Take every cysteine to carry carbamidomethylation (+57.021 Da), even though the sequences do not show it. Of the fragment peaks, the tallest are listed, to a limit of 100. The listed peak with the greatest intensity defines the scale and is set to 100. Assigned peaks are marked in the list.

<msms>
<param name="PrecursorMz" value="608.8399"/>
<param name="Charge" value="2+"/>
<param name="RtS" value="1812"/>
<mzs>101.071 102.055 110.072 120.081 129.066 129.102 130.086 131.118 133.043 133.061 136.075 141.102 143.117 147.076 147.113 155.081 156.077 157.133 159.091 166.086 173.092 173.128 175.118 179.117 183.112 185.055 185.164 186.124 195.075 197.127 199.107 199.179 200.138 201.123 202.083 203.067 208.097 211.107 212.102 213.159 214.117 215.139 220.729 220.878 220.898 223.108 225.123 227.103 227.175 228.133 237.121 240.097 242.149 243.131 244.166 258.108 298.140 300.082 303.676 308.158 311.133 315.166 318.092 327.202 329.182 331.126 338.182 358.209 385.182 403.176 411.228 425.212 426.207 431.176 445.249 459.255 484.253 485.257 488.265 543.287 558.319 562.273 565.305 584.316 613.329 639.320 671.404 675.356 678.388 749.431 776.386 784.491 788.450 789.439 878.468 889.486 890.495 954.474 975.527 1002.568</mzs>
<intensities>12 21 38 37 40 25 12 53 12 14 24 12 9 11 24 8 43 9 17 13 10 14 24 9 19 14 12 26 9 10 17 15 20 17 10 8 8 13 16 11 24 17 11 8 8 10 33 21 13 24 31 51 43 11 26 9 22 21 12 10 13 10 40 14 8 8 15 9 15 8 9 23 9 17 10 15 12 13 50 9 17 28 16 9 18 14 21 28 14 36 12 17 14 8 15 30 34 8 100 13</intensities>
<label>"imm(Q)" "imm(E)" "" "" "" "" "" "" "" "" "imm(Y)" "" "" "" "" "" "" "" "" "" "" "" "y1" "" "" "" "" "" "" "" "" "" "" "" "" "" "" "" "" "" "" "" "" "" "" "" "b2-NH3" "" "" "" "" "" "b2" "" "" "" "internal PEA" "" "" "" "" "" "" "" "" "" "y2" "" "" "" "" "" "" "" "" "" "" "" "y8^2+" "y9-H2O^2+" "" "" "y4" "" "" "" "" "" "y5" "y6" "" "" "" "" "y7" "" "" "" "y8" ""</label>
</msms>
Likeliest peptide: LQPEAIVQYR
Estimated confidence: 0.99
Not ruled out: none found
Modifications: none; Chemical formula: C55H89N15O16; Precursor error: +3.3 ppm; Cleavages seen: 7 of 9
Probably mixed in: DSDIILVTNPK, 2+, precursor 607.84. Ions: y1 147.11, b2 203.07, y2 244.17, b3 318.09, y3 358.21, b4 431.18, y4 459.26, y5 558.32, y6 671.40, y7 784.49

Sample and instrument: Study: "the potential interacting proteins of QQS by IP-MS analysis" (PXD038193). The sample originates from Arabidopsis thaliana. Experimental condition: material: anthers; time: flower stage 12-15; genotype: wild type; extract: anti-FLAG immunoprecipitation. Proteolysis: trypsin. Instrument used: LTQ. Fragmentation used: HCD.